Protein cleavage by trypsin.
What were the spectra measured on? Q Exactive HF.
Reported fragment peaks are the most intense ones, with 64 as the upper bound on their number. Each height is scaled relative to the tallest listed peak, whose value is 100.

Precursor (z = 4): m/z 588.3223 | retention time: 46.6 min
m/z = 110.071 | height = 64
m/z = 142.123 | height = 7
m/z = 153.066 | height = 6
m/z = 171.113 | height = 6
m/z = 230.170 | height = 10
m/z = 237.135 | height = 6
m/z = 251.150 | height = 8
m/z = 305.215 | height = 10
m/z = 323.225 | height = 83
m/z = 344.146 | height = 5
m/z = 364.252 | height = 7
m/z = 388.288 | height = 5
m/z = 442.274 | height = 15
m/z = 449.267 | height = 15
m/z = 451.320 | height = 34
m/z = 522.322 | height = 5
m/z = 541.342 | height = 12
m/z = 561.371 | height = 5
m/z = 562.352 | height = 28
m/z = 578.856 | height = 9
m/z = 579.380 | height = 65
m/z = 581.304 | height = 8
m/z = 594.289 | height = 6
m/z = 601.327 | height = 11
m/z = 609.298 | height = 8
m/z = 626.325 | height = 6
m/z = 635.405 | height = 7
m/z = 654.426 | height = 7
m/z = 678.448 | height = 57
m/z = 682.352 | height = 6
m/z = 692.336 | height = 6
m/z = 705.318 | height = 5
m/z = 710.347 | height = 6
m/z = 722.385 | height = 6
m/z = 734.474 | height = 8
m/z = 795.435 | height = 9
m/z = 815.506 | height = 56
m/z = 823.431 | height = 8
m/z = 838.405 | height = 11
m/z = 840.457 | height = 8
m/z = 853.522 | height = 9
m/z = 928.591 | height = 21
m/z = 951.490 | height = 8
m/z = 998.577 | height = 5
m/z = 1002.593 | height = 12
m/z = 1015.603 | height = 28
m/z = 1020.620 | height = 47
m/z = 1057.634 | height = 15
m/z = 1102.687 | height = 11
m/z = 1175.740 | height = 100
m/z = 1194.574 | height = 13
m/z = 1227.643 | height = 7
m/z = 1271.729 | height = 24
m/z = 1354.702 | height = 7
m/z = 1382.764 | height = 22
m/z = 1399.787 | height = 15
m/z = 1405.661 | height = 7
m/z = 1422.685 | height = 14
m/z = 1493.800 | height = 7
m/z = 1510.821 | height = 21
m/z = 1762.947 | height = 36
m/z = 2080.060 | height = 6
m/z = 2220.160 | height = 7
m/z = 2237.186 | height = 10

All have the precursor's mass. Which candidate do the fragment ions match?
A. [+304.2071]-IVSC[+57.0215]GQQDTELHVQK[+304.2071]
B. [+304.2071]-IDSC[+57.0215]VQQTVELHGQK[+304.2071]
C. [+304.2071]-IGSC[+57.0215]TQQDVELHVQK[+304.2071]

Candidate C: [+304.2071]-IGSC[+57.0215]TQQDVELHVQK[+304.2071].

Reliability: near certain
Ions assigned: 451.320: y(1), 579.380: y(2), 678.448: y(3), 815.506: y(4), 928.591: y(5), 1057.634: y(6), 578.856: y(7)^2+, 1271.729: y(8), 1399.787: y(9), 562.352: b(3), 722.385: b(4), 823.431: b(5), 951.490: b(6), 1194.574: b(8), 1422.685: b(10), 561.371: y(2)-H2O, 1382.764: y(9)-NH3, 1510.821: y(10)-NH3, 1405.661: b(10)-NH3, 795.435: a(5), 237.135: int. HV, 251.150: int. LH, 344.146: int. DVE, 110.071: immonium H, 305.215: cleaved tag